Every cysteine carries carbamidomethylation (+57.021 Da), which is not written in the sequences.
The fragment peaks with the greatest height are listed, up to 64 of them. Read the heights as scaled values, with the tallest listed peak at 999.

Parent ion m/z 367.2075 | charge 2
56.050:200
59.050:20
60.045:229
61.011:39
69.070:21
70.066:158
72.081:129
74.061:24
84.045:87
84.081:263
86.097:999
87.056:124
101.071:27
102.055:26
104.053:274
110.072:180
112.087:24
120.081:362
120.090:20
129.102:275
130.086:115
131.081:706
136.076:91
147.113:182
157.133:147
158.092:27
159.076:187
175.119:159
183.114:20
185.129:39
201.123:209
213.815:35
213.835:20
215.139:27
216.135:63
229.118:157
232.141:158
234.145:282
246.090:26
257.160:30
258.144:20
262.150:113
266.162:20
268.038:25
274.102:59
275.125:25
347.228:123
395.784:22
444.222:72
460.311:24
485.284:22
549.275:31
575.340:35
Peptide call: SADILSK
Match probability: 98%
PTMs: none; Matched intensity: 58%; Order not fixed by the main ion series: S1-A2
Annotated peaks: 86.097 (L/I immonium), 131.081 (a2), 234.145 (y2), 129.102 (y1-18), 84.081 (K-17 immonium), 60.045 (a1), 201.123 (internal LS), 159.076 (b2), 147.113 (y1), 229.118 (internal DI), 347.228 (y3), 130.086 (y1-17), 216.135 (y2-18), 274.102 (b3), 575.340 (y5), 460.311 (y4), 183.114 (internal LS-18)

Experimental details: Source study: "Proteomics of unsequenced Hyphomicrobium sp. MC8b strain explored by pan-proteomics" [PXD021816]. The sample was obtained from Hyphomicrobium sp. MC8b. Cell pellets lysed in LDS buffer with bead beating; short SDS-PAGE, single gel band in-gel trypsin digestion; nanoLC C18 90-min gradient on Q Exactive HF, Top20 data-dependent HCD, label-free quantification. The sample: strain: MC8b; material: cells; medium: mineral minimal medium; time: exponential phase; genome: PRJEB40967. Protease: trypsin. The instrument was Q Exactive HF.